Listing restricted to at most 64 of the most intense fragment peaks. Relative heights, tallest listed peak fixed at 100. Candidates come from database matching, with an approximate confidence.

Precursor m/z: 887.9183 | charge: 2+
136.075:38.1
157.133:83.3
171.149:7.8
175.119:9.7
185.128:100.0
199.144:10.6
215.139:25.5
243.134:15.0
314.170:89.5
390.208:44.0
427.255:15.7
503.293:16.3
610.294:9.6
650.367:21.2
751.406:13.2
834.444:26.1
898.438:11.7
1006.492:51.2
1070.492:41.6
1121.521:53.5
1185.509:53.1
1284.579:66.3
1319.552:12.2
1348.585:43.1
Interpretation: AIELYDGDM(+15.99)TFLTNR
Certainty: near certain, 99%
Modified residues: oxidation on M9; Calculated monoisotopic mass: 1773.8244 Da; Mass error: -1.3 ppm; Backbone bonds with an ion: 11 of 14; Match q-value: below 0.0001; Source protein: STI1 domain-containing protein (CHLRE_03g189950v5, A0A2K3DY96); Position in protein: 274-288; Organism: Chlamydomonas reinhardtii
Peak assignments: immonium Y 136.08; a2 157.13; y1 175.12; b2 185.13; int LT 215.14; int IE 243.13; b3 314.17; y3 390.21; b4 427.26; y4 503.29; y5 650.37; y6 751.41; y7-64 834.44; y7 898.44; y9-64 1006.49; y9 1070.49; y10-64 1121.52; y10 1185.51; y11-64 1284.58; y11 1348.59

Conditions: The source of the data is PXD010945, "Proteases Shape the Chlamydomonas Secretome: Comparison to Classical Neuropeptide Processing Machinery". The analysed material came from Chlamydomonas reinhardtii. Conditions of this sample: material: soluble secretome of mating gametes; extract: SDS-PAGE gel slice, tryptic digest. Proteins were proteolysed with trypsin. Measured on Orbitrap Fusion.